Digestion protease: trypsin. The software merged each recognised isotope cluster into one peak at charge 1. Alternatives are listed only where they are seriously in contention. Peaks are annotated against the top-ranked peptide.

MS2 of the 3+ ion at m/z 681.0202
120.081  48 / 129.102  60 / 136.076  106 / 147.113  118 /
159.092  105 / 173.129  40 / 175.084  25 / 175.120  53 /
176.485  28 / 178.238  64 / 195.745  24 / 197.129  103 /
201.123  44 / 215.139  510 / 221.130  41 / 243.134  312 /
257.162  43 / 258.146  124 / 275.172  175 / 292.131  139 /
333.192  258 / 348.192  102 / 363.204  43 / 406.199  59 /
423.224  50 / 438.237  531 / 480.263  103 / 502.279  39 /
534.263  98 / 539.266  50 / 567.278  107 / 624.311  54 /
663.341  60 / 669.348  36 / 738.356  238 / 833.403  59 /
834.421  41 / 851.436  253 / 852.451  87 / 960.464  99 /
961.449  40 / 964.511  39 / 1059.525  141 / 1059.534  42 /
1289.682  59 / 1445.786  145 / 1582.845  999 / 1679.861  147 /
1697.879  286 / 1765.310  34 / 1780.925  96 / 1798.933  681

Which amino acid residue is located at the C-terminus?
Arginine, symbol R.

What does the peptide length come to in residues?
The peptide has 17 residues.

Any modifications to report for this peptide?
Yes. Mods: deamidation on N4.

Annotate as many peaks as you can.
y1 175.120, y3 363.204, y5 624.311, y6 738.356, y7 851.436, y8 964.511, y11 1289.682, y12 1445.786, y13 1582.845, y14 1697.879, y15 1798.933, b2 243.134, b9++ 539.266, y7-NH3 834.421, y14-H2O 1679.861, y15-H2O 1780.925, b8-H2O 960.464, b8-NH3 961.449, b9-H2O 1059.525, a2 215.139, imm. F 120.081

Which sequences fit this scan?
EITN[+0.9840]HRPEVILNNFSTR [very likely, 95%]